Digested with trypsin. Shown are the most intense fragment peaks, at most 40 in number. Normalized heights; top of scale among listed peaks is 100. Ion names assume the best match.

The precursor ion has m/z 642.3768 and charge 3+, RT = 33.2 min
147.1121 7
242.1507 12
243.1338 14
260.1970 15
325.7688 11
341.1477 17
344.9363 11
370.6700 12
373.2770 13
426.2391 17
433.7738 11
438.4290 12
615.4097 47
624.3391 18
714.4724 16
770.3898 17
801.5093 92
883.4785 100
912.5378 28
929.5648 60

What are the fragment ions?
147.11 is y1, 242.15 is internal IQ, 243.13 is b4++, 260.20 is y2, 341.15 is internal PQD, 373.28 is y3, 615.41 is y5, 624.34 is internal PQDIGI, 714.47 is y6, 770.39 is b7, 801.51 is y7, 883.48 is b8, 912.54 is y8-NH3, 929.56 is y8

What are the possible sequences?
MKPQDIGIIQSVLEIIK (prob. 0.99)